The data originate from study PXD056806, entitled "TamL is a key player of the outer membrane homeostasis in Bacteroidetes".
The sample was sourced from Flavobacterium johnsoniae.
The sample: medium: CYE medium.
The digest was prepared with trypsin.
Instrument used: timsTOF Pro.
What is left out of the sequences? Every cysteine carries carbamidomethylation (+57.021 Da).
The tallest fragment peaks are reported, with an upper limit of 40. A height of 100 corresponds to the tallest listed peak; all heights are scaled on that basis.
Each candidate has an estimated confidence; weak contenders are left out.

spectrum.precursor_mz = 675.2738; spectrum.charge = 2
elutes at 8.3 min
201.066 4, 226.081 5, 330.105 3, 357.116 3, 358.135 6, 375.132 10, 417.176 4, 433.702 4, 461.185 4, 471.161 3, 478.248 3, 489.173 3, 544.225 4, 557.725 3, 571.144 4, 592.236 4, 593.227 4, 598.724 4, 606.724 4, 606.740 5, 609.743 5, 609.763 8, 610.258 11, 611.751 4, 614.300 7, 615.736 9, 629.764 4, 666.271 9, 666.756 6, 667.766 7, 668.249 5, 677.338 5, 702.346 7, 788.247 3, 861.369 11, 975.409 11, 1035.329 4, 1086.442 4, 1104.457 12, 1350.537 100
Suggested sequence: MNENCSHCGLK
Assignment confidence: secure, 99%
Modified residues: only the fixed ones
Chemical formula: C51H84N18O19S3
Calculated monoisotopic mass: 1348.5322 Da
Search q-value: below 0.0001
Protein: DUF983 domain-containing protein (SAMN05444388_10137, A0A1M6RZV6)
Residues: 39-49
Precursor neutral mass: 1348.533 Da
Order not shown by the fragments: M1-N2, C5-S6, H7-K11
Fragment ions: y5 = 614.300; y7 = 861.369; y8 = 975.409; y9 = 1104.457; b3 = 375.132; b4 = 489.173; y9-18 = 1086.442; y9-17^2 = 544.225; b3-18 = 357.116; b4-18 = 471.161; parent-18^2 = 666.271; parent-17^2 = 666.756; internal-NEN = 358.135